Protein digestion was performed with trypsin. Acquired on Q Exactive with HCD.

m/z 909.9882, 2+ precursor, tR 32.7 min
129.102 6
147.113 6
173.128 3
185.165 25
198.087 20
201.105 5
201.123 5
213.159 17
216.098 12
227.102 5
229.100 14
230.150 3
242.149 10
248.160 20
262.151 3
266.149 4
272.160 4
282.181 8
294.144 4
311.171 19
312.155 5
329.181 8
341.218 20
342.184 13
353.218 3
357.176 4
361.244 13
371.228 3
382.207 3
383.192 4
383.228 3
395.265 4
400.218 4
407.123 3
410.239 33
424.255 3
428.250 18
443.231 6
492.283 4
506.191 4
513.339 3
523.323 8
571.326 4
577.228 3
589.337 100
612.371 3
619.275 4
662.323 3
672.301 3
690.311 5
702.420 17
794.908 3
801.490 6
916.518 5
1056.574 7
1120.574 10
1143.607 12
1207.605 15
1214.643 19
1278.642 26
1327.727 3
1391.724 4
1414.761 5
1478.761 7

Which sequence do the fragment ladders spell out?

For the precursor at m/z 909.9882 in charge state 2+, the neutral mass is 1817.962 Da.

We read the y series from the C-terminus, starting from water plus a proton (19.018):
y1 147.113: +128.095 = K
y2 248.160: +101.047 = T
y3 361.244: +113.084 = L/I
y4 492.283: +131.039 = M
y5 589.337: +97.054 = P
y6 702.420: +113.083 = L/I
y7 801.490: +99.070 = V
y8 916.518: +115.028 = D
y10 1120.574: +204.056 = possibly G + M(+15.99) (order not shown)
y11 1207.605: +87.031 = S
y12 1278.642: +71.037 = A
y13 1391.724: +113.082 = L/I
y14 1478.761: +87.037 = S
Last y -> MH+ (whole peptide): 340.21 = an unread stretch

Series: b; read from: N-terminus; start: a proton (1.007):
b2 213.159: +212.152 = possibly L/I + V (order not shown)
b3 341.218: +128.059 = Q
b4 428.250: +87.032 = S
b6 612.371: +184.121 = possibly A + L/I (order not shown)

Combined: [gap 212.152]QSLAS[gap 204.056]DVLPMLTK. These steps give only the mass of each gap. L stands for leucine or isoleucine, which have the same mass.

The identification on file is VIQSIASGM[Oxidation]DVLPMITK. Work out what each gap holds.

VI accounts for the 212.152 gap (calc. 212.152).
GM[Oxidation] accounts for the 204.056 gap (calc. 204.057).
The whole peptide comes to 1817.963 Da, against 1817.962 measured.

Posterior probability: 0.99
Identified fragments:
129.10,y1-H2O
147.11,y1
173.13,int. SI-CO
185.17,a2
198.09,int. QS-H2O
201.11,int. PM-CO
201.12,int. SI
213.16,b2
216.10,int. QS
229.10,int. PM
230.15,y2-H2O
242.15,int. IQ
248.16,y2
272.16,int. SIA
311.17,int. IQS-H2O
329.18,int. IQS
341.22,b3
342.18,int. LPM
361.24,y3
400.22,int. QSIA
407.12,int. SGM[Oxidation]D
410.24,b4-H2O
428.25,b4
443.23,int. PMIT
492.28,y4
523.32,b5-H2O
571.33,y5-H2O
589.34,y5
612.37,b6
702.42,y6
794.91,y15-H2O 2+
801.49,y7
916.52,y8
1056.57,y10-CH4SO
1120.57,y10
1143.61,y11-CH4SO
1207.61,y11
1214.64,y12-CH4SO
1278.64,y12
1327.73,y13-CH4SO
1391.72,y13
1414.76,y14-CH4SO
1478.76,y14